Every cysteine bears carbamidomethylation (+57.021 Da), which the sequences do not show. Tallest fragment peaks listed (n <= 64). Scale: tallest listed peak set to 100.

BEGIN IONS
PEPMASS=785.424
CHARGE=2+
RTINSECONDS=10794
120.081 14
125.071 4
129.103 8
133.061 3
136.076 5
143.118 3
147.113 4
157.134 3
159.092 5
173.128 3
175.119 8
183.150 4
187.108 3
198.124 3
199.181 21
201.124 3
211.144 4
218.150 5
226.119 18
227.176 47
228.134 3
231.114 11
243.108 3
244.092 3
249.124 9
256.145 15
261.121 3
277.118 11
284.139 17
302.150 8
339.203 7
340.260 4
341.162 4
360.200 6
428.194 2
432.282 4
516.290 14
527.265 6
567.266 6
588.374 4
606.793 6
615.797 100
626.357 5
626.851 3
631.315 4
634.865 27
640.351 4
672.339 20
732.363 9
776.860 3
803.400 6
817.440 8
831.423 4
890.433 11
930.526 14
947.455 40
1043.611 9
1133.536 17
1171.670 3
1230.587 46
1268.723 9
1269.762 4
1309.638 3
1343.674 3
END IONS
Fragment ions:
175.119,y1
360.200,y3
516.290,y5
631.315,y6
732.363,y7
803.400,y8
890.433,y9
947.455,y10
1133.536,y11
567.266,y11²⁺
1230.587,y12
615.797,y12²⁺
1343.674,y13
672.339,y13²⁺
227.176,b2
340.260,b3
606.793,y12-H2O²⁺
199.181,a2
183.150,internal-LP-CO
211.144,internal-LP
256.145,internal-PW-CO
284.139,internal-PW
341.162,internal-PWG
428.194,internal-PWGS
159.092,imm(W)
Peptide: LLLPWGSATDGVGQR (almost certain)
Chemical formula: C70H112N20O21
Monoisotopic mass: 1568.8311 Da
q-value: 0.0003
Precursor neutral mass: 1568.833 Da

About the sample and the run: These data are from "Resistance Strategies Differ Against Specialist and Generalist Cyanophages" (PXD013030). The study examines how naturally resistant marine Synechococcus cyanobacteria resist infection by specialist and generalist cyanophages, and whether resistance acts outside the cell (blocking entry) or inside it (arrest during infection). Proteomics was run on cyanobacterial cultures infected with cyanophages, plus an uninfected culture. Sample conditions: organism: Synechococcus; treatment: cyanophage infection. Digestion was done with trypsin. Instrument and fragmentation method: Q Exactive, HCD.